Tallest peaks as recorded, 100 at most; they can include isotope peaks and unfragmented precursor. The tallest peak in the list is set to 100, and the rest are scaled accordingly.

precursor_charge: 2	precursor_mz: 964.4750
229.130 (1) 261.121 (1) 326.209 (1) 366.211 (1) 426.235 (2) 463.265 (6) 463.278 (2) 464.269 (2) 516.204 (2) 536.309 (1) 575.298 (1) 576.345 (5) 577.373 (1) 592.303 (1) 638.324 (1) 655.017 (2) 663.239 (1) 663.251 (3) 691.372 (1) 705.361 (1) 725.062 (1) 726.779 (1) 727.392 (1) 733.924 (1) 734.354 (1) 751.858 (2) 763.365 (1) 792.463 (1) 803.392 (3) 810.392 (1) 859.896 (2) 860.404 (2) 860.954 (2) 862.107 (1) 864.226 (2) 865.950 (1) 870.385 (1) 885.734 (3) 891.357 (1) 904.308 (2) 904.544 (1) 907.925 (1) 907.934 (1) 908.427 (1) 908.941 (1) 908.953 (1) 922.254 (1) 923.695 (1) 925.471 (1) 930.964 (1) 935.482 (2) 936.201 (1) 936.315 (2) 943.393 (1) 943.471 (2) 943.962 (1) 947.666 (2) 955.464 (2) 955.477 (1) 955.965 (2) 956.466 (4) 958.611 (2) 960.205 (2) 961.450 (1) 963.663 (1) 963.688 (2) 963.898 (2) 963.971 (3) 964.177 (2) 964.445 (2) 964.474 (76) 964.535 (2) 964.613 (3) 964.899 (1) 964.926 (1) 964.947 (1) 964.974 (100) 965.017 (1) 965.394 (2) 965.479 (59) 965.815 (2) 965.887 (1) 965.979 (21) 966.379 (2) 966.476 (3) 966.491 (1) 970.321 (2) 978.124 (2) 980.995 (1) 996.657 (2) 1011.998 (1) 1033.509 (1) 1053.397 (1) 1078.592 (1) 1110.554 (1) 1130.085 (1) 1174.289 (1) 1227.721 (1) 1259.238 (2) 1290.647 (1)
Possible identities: {"IPNTPDPASDTQDLPPLH": "high"}
Modifications: none; Elemental formula: C84H130N22O30; Monoisotopic mass: 1926.9323 Da; Error: +1.6 ppm; Explained intensity: 26%; Cleavages seen: 7 of 17; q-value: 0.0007; Taxon: Mus musculus; Observed mass: 1926.935 Da
Matched peaks: 366.211 (y3+) | 426.235 (b4+) | 463.265 (y4+) | 464.269 (y4+ isotope) | 576.345 (y5+) | 638.324 (b6+) | 691.372 (y6+) | 751.858 (y14++) | 907.934 (y17++) | 955.464 (precursor-H2O++) | 955.965 (precursor-H2O++ isotope) | 956.466 (precursor-H2O++ 2nd isotope) | 964.474 (precursor++) | 1290.647 (y12+)

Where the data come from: Organism of origin: Mus musculus. Recorded for this sample: material: kidney; extract: endogenous peptide extract. Digestion: none; peptides measured without protease treatment. The data come from timsTOF HT.